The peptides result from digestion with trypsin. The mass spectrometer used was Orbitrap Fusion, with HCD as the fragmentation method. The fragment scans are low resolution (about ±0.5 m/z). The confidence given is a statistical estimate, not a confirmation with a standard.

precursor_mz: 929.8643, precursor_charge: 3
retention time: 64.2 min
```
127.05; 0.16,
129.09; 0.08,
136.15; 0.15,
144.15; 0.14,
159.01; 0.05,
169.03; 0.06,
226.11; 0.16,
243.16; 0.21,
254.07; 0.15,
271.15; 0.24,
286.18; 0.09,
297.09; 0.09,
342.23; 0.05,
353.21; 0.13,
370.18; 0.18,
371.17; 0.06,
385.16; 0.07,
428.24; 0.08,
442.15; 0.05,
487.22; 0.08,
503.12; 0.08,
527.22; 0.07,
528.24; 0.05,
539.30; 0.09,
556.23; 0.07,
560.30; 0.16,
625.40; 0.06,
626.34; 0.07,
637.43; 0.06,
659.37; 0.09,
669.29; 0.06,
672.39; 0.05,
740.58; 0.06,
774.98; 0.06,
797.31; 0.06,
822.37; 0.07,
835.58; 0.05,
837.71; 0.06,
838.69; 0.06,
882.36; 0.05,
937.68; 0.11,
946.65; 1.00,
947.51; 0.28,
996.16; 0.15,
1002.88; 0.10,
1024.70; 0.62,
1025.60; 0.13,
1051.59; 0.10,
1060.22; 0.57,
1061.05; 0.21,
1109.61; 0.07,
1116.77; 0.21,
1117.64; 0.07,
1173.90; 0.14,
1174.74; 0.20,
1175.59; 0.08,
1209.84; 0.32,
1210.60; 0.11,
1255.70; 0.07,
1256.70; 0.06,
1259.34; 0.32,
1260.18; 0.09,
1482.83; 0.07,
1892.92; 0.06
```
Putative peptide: K[+43.0058]VVADIAGVPAQINIAEVRKPELDAK
Confidence: 40%
Fragment matches:
m/z 129.09: y1-H2O
m/z 136.15: b2 2+
m/z 144.15: a1
m/z 243.16: a2
m/z 254.07: b2-NH3
m/z 271.15: b2
m/z 342.23: a3
m/z 353.21: b3-NH3
m/z 370.18: b3
m/z 371.17: b3 isotope
m/z 428.24: y4-H2O
m/z 539.30: b5-NH3
m/z 556.23: b5
m/z 669.29: b6
m/z 672.39: y6
m/z 740.58: b7
m/z 797.31: b8
m/z 937.68: y17-H2O 2+
m/z 946.65: y17 2+
m/z 996.16: y18 2+
m/z 1024.70: y19 2+
m/z 1051.59: y20-NH3 2+ or y20-H2O 2+
m/z 1060.22: y20 2+
m/z 1116.77: y21 2+
m/z 1173.90: y22 2+
m/z 1209.84: y23 2+
m/z 1255.70: y11
m/z 1256.70: y11 isotope
m/z 1259.34: y24 2+
m/z 1482.83: y13